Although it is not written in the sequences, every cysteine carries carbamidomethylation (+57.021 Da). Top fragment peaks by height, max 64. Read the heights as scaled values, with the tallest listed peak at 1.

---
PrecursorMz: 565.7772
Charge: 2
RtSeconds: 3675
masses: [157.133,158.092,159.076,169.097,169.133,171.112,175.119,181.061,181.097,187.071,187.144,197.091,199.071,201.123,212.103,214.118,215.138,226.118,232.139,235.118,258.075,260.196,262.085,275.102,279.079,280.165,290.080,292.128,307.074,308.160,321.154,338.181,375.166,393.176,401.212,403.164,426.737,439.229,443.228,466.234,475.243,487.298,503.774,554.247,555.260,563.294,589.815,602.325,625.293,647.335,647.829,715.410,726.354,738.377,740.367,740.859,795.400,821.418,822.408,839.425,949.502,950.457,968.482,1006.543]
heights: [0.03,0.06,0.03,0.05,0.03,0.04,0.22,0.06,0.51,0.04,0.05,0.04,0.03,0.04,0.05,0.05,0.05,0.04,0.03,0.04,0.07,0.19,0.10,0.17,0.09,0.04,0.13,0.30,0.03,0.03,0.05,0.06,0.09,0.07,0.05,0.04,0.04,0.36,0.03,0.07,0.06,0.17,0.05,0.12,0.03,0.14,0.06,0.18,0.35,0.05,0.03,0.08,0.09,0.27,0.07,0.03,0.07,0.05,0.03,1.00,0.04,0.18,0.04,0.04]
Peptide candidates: {"YQTLADTYR": "99%"}
Mods: none | Elemental formula: C50H75N13O17 | Calculated mass: 1129.5404 Da | Mass error: -0.5 ppm | Matched intensity: 51% | Backbone bonds with an ion: 6 of 8 | Taxon: Ruegeria pomeroyi
Annotation:
y1 +R	175.12
y2 +Y	338.18
y3 +T	439.23
y5 +AD	625.29
y6 +L	738.38
y7 +T	839.43
b2 +YQ	292.13
b3 +T	393.18
y1-17	158.09
y2-17	321.15
y7-18	821.42
y8-17	950.46
y8-18^2+	475.24
b2-17	275.10
b3-18	375.17
internal-AD-28	159.08
internal-AD	187.07
internal-TL-28	187.14
internal-TL	215.14
Further peaks fit a co-eluting peptide: CEIYPQYR [z=2] - b2 290.08, b3 403.16, y4 563.29, y5 726.35, y7 968.48

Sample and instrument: Species listed for the study: Alteromonas macleodii and Ruegeria pomeroyi DSS-3. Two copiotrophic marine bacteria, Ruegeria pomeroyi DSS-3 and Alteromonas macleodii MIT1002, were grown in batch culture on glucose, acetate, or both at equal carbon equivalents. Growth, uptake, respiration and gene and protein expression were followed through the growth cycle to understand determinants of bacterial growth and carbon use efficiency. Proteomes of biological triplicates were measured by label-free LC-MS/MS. Sample conditions: strain: DSS-3; material: cells; medium: acetate. The sample was digested using trypsin. The mass spectrometer was Orbitrap Fusion.